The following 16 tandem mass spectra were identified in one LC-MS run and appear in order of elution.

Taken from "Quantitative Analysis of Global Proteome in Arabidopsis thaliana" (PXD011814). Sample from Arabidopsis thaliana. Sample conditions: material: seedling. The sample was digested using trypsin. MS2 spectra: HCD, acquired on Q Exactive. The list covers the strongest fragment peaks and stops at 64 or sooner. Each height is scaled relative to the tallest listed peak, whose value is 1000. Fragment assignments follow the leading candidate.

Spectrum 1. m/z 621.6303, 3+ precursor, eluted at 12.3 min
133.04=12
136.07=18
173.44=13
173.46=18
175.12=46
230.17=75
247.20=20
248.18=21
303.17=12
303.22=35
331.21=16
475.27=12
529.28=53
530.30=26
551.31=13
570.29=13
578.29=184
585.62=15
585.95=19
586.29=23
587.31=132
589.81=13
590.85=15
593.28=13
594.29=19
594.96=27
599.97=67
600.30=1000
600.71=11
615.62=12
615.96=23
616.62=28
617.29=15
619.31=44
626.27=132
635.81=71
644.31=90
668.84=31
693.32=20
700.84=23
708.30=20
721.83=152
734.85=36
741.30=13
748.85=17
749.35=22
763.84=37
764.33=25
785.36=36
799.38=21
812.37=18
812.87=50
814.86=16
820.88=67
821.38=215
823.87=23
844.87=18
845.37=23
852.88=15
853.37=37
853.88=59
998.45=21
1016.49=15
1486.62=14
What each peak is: 175.12 -> y1 | 303.17 -> y2 | 626.27 -> y4 | 741.30 -> y5 | 578.29 -> y7(2+) | 635.81 -> y8(2+) | 693.32 -> y9(2+) | 331.21 -> b1 | 593.28 -> b3 | 708.30 -> b4 | 619.31 -> b7(2+) | 700.84 -> b8(2+) | 844.87 -> b10(2+) | 529.28 -> b3-CH4SO | 644.31 -> b4-CH4SO | 303.22 -> a1 | 600.30 -> precursor-CH4SO(3+) | 615.62 -> precursor-H2O(3+) | 615.96 -> precursor-NH3(3+) | 133.04 -> immonium C(cam) | 136.07 -> immonium Y | 230.17 -> whole tag | 845.37 -> b10(2+) iso1
Top candidate: (+229.16)-TM(+15.99)DDGK(+229.16)DYC(+57.02)QR - almost certain, 99%

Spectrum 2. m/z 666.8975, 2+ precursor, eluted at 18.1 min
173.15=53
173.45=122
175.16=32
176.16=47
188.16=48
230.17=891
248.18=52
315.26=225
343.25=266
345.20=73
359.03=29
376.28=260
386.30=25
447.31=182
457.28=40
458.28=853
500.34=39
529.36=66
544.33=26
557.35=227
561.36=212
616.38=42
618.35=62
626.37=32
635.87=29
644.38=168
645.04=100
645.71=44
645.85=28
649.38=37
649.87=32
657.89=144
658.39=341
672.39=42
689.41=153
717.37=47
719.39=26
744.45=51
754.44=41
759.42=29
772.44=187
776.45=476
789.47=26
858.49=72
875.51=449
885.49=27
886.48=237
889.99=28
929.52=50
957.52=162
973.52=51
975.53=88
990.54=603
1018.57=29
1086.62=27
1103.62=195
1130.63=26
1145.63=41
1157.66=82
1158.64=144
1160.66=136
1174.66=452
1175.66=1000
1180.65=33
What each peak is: 376.28 -> y1 | 447.31 -> y2 | 561.36 -> y3 | 689.41 -> y4 | 776.45 -> y5 | 875.51 -> y6 | 990.54 -> y7 | 343.25 -> b1 | 458.28 -> b2 | 557.35 -> b3 | 644.38 -> b4 | 772.44 -> b5 | 886.48 -> b6 | 957.52 -> b7 | 544.33 -> y3-NH3 | 672.39 -> y4-NH3 | 759.42 -> y5-NH3 | 858.49 -> y6-NH3 | 973.52 -> y7-NH3 | 626.37 -> b4-H2O | 315.26 -> a1 | 529.36 -> a3 | 616.38 -> a4 | 929.52 -> a7 | 657.89 -> precursor-H2O(2+) | 658.39 -> precursor-NH3(2+) | 230.17 -> whole tag
Top candidate: (+229.16)-IDVSQNAK(+229.16) - almost certain, 99%

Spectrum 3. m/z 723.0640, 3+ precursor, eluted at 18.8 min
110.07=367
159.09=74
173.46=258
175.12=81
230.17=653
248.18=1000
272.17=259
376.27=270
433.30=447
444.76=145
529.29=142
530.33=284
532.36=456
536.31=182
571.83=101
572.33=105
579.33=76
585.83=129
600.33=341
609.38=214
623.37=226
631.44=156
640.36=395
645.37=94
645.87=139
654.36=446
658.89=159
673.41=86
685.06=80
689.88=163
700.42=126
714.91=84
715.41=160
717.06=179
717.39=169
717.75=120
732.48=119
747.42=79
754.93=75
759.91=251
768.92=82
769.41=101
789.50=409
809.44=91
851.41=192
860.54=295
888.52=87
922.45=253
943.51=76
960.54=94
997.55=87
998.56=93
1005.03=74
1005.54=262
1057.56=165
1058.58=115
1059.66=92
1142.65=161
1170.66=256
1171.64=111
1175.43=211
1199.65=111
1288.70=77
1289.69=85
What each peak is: 376.27 -> y1 | 536.31 -> y2 | 851.41 -> y5 | 922.45 -> y6 | 1059.66 -> b6 | 530.33 -> b6(2+) | 623.37 -> b7(2+) | 658.89 -> b8(2+) | 717.06 -> precursor-H2O(3+) | 717.39 -> precursor-NH3(3+) | 159.09 -> immonium W | 230.17 -> whole tag
Top candidate: (+229.16)-K(+229.16)VSQTGWAEGEC(+57.02)K(+229.16) - highly likely, 90%

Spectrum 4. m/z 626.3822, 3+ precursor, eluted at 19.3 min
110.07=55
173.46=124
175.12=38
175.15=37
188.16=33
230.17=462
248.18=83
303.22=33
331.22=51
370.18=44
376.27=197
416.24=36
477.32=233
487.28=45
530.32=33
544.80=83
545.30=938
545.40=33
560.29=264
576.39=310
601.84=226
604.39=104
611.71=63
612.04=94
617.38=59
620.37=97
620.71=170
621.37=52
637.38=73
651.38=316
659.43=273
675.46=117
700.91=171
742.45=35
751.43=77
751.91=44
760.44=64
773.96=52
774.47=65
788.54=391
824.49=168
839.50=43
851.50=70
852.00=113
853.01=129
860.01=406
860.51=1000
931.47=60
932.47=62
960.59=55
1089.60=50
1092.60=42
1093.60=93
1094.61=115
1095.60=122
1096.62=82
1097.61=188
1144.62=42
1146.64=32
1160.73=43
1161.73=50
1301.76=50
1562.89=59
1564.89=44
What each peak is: 376.27 -> y1 | 477.32 -> y2 | 576.39 -> y3 | 675.46 -> y4 | 788.54 -> y5 | 960.59 -> y7 | 659.43 -> y8(2+) | 773.96 -> y10(2+) | 331.22 -> b1 | 560.29 -> b3 | 1089.60 -> b6 | 545.30 -> b6(2+) | 601.84 -> b7(2+) | 1301.76 -> b8 | 651.38 -> b8(2+) | 700.91 -> b9(2+) | 751.43 -> b10(2+) | 303.22 -> a1 | 620.37 -> precursor-H2O(3+) | 620.71 -> precursor-NH3(3+) | 230.17 -> whole tag | 774.47 -> y10(2+) iso1
Top candidate: (+229.16)-TNDK(+229.16)GDLVVTK(+229.16) - almost certain, 99%

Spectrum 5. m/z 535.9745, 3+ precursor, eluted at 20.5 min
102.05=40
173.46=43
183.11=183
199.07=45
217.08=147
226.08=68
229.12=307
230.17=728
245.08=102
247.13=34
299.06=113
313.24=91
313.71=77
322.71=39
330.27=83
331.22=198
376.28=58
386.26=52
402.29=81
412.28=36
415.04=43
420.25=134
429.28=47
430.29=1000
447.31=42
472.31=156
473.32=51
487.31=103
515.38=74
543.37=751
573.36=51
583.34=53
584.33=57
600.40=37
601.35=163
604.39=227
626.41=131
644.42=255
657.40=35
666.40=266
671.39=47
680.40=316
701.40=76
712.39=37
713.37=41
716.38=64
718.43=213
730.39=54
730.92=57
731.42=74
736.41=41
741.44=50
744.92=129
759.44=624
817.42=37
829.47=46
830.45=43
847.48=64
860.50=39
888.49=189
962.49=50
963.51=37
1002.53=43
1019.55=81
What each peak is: 247.13 -> y2 | 604.39 -> y3 | 718.43 -> y4 | 847.48 -> y5 | 962.49 -> y6 | 331.22 -> b1 | 430.29 -> b2 | 543.37 -> b3 | 644.42 -> b4 | 759.44 -> b5 | 888.49 -> b6 | 1002.53 -> b7 | 680.40 -> b8(2+) | 744.92 -> b9(2+) | 229.12 -> y2-H2O | 701.40 -> y4-NH3 | 829.47 -> y5-H2O | 830.45 -> y5-NH3 | 412.28 -> b2-H2O | 626.41 -> b4-H2O | 741.44 -> b5-H2O | 671.39 -> b8-H2O(2+) | 736.41 -> b9-NH3(2+) | 402.29 -> a2 | 515.38 -> a3 | 860.50 -> a6 | 199.07 -> int. TD-H2O | 217.08 -> int. TD | 245.08 -> int. DE | 472.31 -> int. NK(+229.16) | 487.31 -> int. K(+229.16)E | 583.34 -> int. ENK(+229.16)-H2O | 601.35 -> int. ENK(+229.16) | 716.38 -> int. DENK(+229.16) | 730.39 -> int. ENK(+229.16)E | 102.05 -> immonium E | 230.17 -> whole tag
Top candidate: (+229.16)-TVITDENK(+229.16)EV - almost certain, 99%

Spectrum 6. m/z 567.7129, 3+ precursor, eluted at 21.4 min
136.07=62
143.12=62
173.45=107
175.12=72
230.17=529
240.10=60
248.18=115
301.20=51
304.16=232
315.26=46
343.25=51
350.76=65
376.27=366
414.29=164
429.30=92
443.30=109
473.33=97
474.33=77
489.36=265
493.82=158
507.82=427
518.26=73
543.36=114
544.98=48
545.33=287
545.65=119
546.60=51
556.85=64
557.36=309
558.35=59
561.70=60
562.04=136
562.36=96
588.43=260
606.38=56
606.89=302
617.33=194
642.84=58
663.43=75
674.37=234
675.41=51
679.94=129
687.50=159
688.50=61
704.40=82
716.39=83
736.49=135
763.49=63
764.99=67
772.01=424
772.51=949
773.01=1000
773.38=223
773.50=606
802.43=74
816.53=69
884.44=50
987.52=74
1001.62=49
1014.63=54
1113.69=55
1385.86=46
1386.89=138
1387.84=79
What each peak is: 376.27 -> y1 | 489.36 -> y2 | 588.43 -> y3 | 687.50 -> y4 | 816.53 -> y5 | 1001.62 -> y7 | 679.94 -> y8(2+) | 343.25 -> b1 | 350.76 -> b2(2+) | 443.30 -> b4(2+) | 1014.63 -> b5 | 507.82 -> b5(2+) | 1113.69 -> b6 | 557.36 -> b6(2+) | 606.89 -> b7(2+) | 663.43 -> b8(2+) | 315.26 -> a1 | 561.70 -> precursor-H2O(3+) | 562.04 -> precursor-NH3(3+) | 230.17 -> whole tag
Top candidate: (+229.16)-LK(+229.16)GQEVVLK(+229.16) - almost certain, 99%

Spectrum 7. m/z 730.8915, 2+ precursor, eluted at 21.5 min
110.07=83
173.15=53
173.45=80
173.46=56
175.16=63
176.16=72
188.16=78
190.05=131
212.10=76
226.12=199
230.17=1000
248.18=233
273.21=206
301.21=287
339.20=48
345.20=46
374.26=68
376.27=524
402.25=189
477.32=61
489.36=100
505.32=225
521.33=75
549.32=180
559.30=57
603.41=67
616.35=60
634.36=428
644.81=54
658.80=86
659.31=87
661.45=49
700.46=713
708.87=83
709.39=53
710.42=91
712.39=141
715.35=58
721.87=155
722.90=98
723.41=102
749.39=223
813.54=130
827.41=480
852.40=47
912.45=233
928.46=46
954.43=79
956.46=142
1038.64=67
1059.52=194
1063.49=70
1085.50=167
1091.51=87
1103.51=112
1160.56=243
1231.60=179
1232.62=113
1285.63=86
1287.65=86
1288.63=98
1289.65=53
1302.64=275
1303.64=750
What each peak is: 376.27 -> y1 | 505.32 -> y2 | 634.36 -> y3 | 749.39 -> y4 | 912.45 -> y5 | 1059.52 -> y6 | 1160.56 -> y7 | 301.21 -> b1 | 402.25 -> b2 | 549.32 -> b3 | 712.39 -> b4 | 827.41 -> b5 | 956.46 -> b6 | 1085.50 -> b7 | 616.35 -> y3-H2O | 273.21 -> a1 | 374.26 -> a2 | 521.33 -> a3 | 928.46 -> a6 | 721.87 -> precursor-H2O(2+) | 230.17 -> whole tag
Top candidate: (+229.16)-ATFYDEEK(+229.16) - highly likely, 90%

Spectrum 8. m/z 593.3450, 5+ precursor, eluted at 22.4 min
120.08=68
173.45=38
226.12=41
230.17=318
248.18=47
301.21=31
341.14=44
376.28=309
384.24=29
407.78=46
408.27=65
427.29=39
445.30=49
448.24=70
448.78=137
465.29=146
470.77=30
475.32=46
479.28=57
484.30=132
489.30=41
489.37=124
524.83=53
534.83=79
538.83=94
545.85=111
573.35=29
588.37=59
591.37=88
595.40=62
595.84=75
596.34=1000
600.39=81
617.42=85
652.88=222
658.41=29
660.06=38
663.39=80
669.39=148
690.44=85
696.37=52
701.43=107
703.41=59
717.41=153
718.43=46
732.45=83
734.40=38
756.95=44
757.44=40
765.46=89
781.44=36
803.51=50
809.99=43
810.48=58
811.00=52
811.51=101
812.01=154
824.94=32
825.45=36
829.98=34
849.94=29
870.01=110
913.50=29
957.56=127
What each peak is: 376.28 -> y1 | 617.42 -> y3 | 732.45 -> y4 | 957.56 -> y6 | 479.28 -> y6(2+) | 701.43 -> y8(2+) | 765.46 -> y9(2+) | 829.98 -> y10(2+) | 408.27 -> b3(2+) | 465.29 -> b4(2+) | 538.83 -> b5(2+) | 596.34 -> b6(2+) | 652.88 -> b7(2+) | 717.41 -> b8(2+) | 781.44 -> b9(2+) | 669.39 -> b11(3+) | 825.45 -> b15(3+) | 600.39 -> y3-NH3 | 470.77 -> y6-NH3(2+) | 756.95 -> y9-NH3(2+) | 226.12 -> int. PQ | 341.14 -> int. PQD | 427.29 -> int. SK(+229.16)-H2O | 445.30 -> int. SK(+229.16) | 573.35 -> int. QSK(+229.16) | 120.08 -> immonium F | 230.17 -> whole tag
Top candidate: (+229.16)-K(+229.16)VENFDLEQSK(+229.16)PQDQLK(+229.16) - almost certain, 99%

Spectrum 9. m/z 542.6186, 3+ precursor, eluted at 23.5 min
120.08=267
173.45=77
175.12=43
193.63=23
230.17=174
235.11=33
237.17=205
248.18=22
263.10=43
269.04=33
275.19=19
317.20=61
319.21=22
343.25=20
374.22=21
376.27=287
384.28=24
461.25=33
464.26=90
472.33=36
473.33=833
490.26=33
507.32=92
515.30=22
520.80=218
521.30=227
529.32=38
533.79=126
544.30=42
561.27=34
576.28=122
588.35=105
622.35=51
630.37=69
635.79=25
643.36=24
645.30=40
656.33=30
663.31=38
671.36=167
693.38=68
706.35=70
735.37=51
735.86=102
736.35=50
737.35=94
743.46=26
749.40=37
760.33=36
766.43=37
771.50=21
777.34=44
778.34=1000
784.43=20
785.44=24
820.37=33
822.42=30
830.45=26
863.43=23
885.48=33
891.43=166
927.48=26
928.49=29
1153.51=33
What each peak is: 376.27 -> y1 | 473.33 -> y2 | 237.17 -> y2(2+) | 588.35 -> y3 | 317.20 -> b1 | 374.22 -> b2 | 461.25 -> b3 | 576.28 -> b4 | 663.31 -> b5 | 778.34 -> b6 | 891.43 -> b7 | 1153.51 -> b9 | 645.30 -> b5-H2O | 760.33 -> b6-H2O | 863.43 -> a7 | 235.11 -> int. FD-CO | 263.10 -> int. FD | 120.08 -> immonium F | 230.17 -> whole tag
Top candidate: (+229.16)-SGSDSDIFDPK(+229.16) - almost certain, 99%

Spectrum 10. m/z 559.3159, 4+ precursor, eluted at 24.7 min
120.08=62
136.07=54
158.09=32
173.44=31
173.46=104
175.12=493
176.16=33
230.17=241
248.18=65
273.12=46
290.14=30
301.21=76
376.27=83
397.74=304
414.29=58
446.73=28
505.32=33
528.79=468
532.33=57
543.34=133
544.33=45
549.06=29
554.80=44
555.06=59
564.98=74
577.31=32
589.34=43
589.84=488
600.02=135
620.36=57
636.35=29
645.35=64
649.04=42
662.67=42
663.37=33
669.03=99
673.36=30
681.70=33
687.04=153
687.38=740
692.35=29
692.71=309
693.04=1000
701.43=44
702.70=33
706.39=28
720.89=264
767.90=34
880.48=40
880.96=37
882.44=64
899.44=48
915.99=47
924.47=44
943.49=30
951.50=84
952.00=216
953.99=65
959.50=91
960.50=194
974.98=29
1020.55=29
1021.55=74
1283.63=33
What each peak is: 175.12 -> y1 | 290.14 -> y2 | 397.74 -> y4(2+) | 528.79 -> y6(2+) | 645.35 -> y11(3+) | 301.21 -> b1 | 414.29 -> b2 | 543.34 -> b3 | 532.33 -> b5(2+) | 589.84 -> b6(2+) | 663.37 -> b7(2+) | 720.89 -> b8(2+) | 600.02 -> b9(3+) | 649.04 -> b10(3+) | 687.38 -> b11(3+) | 158.09 -> y1-NH3 | 273.12 -> y2-NH3 | 446.73 -> y5-NH3(2+) | 1021.55 -> b11-H2O(2+) | 555.06 -> precursor-NH3(4+) | 620.36 -> int. K(+229.16)DF | 636.35 -> int. YK(+229.16)D | 120.08 -> immonium F | 136.07 -> immonium Y | 230.17 -> whole tag
Top candidate: (+229.16)-ALEYK(+229.16)DFDK(+229.16)FDR - almost certain, 99%

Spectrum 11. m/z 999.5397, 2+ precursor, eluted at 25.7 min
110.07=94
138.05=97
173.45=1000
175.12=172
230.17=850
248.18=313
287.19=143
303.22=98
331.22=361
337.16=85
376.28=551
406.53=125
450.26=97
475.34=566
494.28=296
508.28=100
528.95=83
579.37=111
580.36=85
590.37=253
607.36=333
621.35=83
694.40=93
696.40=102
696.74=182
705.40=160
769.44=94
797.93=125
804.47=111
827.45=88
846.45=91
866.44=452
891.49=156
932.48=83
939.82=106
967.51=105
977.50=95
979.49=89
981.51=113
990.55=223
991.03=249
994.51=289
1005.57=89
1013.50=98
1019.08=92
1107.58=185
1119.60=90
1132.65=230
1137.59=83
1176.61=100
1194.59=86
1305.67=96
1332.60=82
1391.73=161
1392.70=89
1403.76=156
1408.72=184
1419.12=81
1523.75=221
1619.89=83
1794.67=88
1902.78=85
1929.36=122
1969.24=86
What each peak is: 376.28 -> y1 | 475.34 -> y2 | 590.37 -> y3 | 705.40 -> y4 | 804.47 -> y5 | 891.49 -> y6 | 1132.65 -> y8 | 1391.73 -> y11 | 331.22 -> b1 | 494.28 -> b2 | 607.36 -> b3 | 694.40 -> b4 | 866.44 -> b6 | 994.51 -> b7 | 1107.58 -> b8 | 1408.72 -> b11 | 1523.75 -> b12 | 1176.61 -> b9-H2O | 303.22 -> a1 | 579.37 -> a3 | 990.55 -> precursor-H2O(2+) | 991.03 -> precursor-NH3(2+) | 230.17 -> whole tag
Top candidate: (+229.16)-TYISGDQLSVDDVK(+229.16) - almost certain, 99%

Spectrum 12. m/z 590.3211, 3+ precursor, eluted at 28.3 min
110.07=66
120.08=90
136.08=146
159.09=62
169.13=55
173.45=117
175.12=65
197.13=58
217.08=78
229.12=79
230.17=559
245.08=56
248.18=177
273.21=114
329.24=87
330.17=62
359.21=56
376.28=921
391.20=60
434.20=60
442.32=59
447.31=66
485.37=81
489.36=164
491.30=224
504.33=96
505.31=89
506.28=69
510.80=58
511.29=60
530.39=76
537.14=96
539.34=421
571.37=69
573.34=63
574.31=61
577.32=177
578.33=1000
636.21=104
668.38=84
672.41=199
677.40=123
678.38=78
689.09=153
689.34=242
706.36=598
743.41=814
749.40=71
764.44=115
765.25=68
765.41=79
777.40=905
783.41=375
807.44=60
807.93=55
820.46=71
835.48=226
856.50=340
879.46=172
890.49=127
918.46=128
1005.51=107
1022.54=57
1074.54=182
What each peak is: 376.28 -> y1 | 491.30 -> y2 | 578.33 -> y3 | 677.40 -> y4 | 764.44 -> y5 | 879.46 -> y6 | 359.21 -> b1 | 506.28 -> b2 | 577.32 -> b3 | 706.36 -> b4 | 777.40 -> b5 | 890.49 -> b6 | 1005.51 -> b7 | 1074.54 -> b8-H2O | 749.40 -> a5 | 229.12 -> int. ID | 120.08 -> immonium F | 230.17 -> whole tag
Top candidate: (+229.16)-EFAEAIDSVSDK(+229.16) - highly likely, 90%

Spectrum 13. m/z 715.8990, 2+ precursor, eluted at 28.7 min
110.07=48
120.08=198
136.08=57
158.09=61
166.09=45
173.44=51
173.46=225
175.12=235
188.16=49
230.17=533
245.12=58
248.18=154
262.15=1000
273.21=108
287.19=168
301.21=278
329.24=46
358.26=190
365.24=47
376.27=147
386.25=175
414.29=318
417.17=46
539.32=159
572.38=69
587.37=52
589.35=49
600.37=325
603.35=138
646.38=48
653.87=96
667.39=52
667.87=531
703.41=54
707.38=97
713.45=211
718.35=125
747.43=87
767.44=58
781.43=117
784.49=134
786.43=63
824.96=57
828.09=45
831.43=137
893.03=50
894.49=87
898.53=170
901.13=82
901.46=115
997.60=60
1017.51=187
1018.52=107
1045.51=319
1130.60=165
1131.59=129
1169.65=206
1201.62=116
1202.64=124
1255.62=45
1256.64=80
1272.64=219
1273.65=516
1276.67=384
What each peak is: 175.12 -> y1 | 262.15 -> y2 | 718.35 -> y7 | 831.43 -> y8 | 1017.51 -> y9 | 1130.60 -> y10 | 301.21 -> b1 | 414.29 -> b2 | 600.37 -> b3 | 713.45 -> b4 | 784.49 -> b5 | 898.53 -> b6 | 997.60 -> b7 | 1169.65 -> b9 | 158.09 -> y1-NH3 | 245.12 -> y2-NH3 | 417.17 -> y4-NH3 | 273.21 -> a1 | 572.38 -> a3 | 707.38 -> precursor-NH3(2+) | 230.17 -> whole tag
Top candidate: (+229.16)-ALWIANVGDSR - almost certain, 99%

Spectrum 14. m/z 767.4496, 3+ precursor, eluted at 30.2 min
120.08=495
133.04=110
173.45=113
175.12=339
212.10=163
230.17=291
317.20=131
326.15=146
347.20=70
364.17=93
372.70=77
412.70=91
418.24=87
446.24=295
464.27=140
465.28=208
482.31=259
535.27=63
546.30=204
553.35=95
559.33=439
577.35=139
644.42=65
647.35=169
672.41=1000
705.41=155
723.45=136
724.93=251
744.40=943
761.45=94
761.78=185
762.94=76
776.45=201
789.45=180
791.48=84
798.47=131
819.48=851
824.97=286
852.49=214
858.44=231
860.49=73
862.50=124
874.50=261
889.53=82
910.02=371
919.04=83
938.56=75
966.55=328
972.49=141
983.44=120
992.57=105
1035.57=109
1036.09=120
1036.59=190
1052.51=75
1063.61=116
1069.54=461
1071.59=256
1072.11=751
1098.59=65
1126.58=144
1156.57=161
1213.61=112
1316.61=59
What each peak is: 175.12 -> y1 | 482.31 -> y4 | 553.35 -> y5 | 723.45 -> y7 | 852.49 -> y8 | 762.94 -> y12(2+) | 798.47 -> y13(2+) | 862.50 -> y14(2+) | 919.04 -> y15(2+) | 992.57 -> y16(2+) | 317.20 -> b1 | 464.27 -> b2 | 577.35 -> b3 | 705.41 -> b4 | 776.45 -> b5 | 889.53 -> b6 | 724.93 -> b9(2+) | 789.45 -> b10(2+) | 824.97 -> b11(2+) | 874.50 -> b12(2+) | 910.02 -> b13(2+) | 1063.61 -> b16(2+) | 465.28 -> y4-NH3 | 418.24 -> y8-NH3(2+) | 761.45 -> precursor-H2O(3+) | 120.08 -> immonium F | 230.17 -> whole tag | 761.78 -> precursor-H2O(3+) iso1
Top candidate: (+229.16)-SFLQAISK(+229.16)DEAVAPPLR - almost certain, 99%

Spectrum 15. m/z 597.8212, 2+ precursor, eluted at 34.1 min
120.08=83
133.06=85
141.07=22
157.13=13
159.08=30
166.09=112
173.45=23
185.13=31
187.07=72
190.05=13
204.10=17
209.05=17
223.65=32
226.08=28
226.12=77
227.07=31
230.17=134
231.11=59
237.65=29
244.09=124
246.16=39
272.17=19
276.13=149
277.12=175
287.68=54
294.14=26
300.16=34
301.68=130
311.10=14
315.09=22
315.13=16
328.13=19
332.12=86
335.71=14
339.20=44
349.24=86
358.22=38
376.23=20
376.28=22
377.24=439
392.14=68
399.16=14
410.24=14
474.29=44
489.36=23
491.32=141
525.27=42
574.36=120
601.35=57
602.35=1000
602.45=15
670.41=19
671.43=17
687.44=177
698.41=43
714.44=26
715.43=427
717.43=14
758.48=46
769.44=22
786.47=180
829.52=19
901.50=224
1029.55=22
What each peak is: 166.09 -> y1 | 294.14 -> y2 | 377.24 -> b1 | 474.29 -> b2 | 602.35 -> b3 | 715.43 -> b4 | 786.47 -> b5 | 901.50 -> b6 | 1029.55 -> b7 | 276.13 -> y2-H2O | 277.12 -> y2-NH3 | 392.14 -> y3-NH3 | 698.41 -> b4-NH3 | 769.44 -> b5-NH3 | 349.24 -> a1 | 574.36 -> a3 | 687.44 -> a4 | 758.48 -> a5 | 157.13 -> int. LA-CO | 159.08 -> int. AD-CO | 185.13 -> int. LA | 187.07 -> int. AD | 226.12 -> int. PQ | 244.09 -> int. DQ | 300.16 -> int. LAD | 339.20 -> int. PQL | 410.24 -> int. PQLA | 525.27 -> int. PQLAD | 120.08 -> immonium F | 230.17 -> whole tag
Top candidate: (+229.16)-FPQLADQF - almost certain, 99%

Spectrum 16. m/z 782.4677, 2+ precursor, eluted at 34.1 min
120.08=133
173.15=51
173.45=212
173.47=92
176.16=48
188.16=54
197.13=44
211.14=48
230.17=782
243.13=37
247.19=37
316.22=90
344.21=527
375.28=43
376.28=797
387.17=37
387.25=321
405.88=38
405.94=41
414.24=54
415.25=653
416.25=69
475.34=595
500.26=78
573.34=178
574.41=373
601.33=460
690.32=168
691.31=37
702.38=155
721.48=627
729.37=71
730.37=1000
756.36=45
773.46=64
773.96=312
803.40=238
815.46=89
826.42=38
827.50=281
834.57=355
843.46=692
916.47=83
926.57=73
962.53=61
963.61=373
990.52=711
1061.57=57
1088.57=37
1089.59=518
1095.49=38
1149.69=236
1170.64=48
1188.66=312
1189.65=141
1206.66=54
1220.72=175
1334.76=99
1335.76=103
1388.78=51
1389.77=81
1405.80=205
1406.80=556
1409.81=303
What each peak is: 376.28 -> y1 | 475.34 -> y2 | 574.41 -> y3 | 721.48 -> y4 | 834.57 -> y5 | 963.61 -> y6 | 1149.69 -> y7 | 1220.72 -> y8 | 344.21 -> b1 | 415.25 -> b2 | 601.33 -> b3 | 730.37 -> b4 | 843.46 -> b5 | 990.52 -> b6 | 1089.59 -> b7 | 1188.66 -> b8 | 316.22 -> a1 | 387.25 -> a2 | 573.34 -> a3 | 702.38 -> a4 | 815.46 -> a5 | 962.53 -> a6 | 773.46 -> precursor-H2O(2+) | 773.96 -> precursor-NH3(2+) | 243.13 -> int. EI | 387.17 -> int. AWE | 120.08 -> immonium F | 230.17 -> whole tag
Top candidate: (+229.16)-NAWEIFVVK(+229.16) - almost certain, 99%